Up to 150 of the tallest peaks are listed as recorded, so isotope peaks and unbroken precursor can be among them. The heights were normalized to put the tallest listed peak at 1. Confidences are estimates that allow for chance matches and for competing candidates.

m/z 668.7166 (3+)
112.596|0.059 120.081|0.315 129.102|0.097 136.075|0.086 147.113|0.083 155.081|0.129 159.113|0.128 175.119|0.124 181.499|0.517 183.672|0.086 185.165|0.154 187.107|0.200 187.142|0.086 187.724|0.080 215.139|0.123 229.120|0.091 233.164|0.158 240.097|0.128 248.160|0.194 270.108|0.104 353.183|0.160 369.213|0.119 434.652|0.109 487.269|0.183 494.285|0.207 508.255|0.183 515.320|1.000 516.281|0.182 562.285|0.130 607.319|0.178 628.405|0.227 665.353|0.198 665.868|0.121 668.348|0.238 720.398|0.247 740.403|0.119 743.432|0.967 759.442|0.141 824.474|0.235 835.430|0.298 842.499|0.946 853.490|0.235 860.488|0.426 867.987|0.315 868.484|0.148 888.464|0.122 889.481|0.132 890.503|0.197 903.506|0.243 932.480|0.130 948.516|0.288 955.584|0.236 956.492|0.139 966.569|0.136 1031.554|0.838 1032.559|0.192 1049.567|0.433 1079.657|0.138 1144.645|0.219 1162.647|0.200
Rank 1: VSSPHVIDLTLVDLPGITK
Reliability: 99%
Calculated mass: 2003.1303 Da | Precursor error: -1.2 ppm | Backbone bonds with an ion: 13 of 18 | Observed mass: 2003.128 Da
Matched peaks:
147.113: y1 +K
248.160: y2 +T
515.320: y5 +PGI
628.405: y6 +L
743.432: y7 +D
842.499: y8 +V
955.584: y9 +L
187.107: b2 +VS
508.255: b5 +SPH
607.319: b6 +V
720.398: b7 +I
835.430: b8 +D
948.516: b9 +L
1049.567: b10 +T
1162.647: b11 +L
129.102: y1-H2O
353.183: b4-H2O
1031.554: b10-H2O
516.281: b10-H2O++
1144.645: b11-H2O
159.113: a2
155.081: int. PG
215.139: int. LT
229.120: int. ID
369.213: int. PGIT
1032.559: b10-H2O M+1

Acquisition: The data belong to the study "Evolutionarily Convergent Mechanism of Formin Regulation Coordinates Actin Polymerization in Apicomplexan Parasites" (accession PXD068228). Sample source (organism): Toxoplasma gondii ME49. The sample: strain: ME49; extract: in-gel tryptic digest. Digestion of the proteins employed trypsin. Mass spectrometer used: Orbitrap Eclipse.